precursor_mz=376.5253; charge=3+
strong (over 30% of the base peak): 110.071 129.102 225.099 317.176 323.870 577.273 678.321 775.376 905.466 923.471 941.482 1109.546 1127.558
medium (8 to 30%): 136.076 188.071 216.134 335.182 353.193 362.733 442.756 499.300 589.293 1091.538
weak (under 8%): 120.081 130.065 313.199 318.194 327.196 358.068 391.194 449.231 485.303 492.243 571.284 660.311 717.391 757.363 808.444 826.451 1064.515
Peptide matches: {"HSKPTTRDW": "99%"}
Precursor mass error: +1.9 ppm
Bonds covered: 6 of 8
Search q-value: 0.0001
Protein match: Disintegrin and metalloproteinase domain-containing protein 19 (ADAM19, Q9H013)
Taxon: Homo sapiens
Observed mass: 1126.554 Da
Order not fixed by the main ion series: H1-S2, T6-R7
Interpreted peaks:
  577.273 y4
  678.321 y5
  775.376 y6
  225.099 b2
  353.193 b3
  808.444 b7
  923.471 b8
  660.311 y5-H2O
  757.363 y6-H2O
  335.182 b3-H2O
  905.466 b8-H2O
  1127.558 prec
  571.284 int(PTTRD)
  110.071 imm(H)

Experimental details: The sample material stems from Homo sapiens. Conditions of this sample: material: primary tumor tissue (colon); clinical group: colorectal adenocarcinoma; extract: HLA class I peptides (W6/32 immunoprecipitation). No protease was used to prepare these peptides. The data come from Orbitrap Ascend.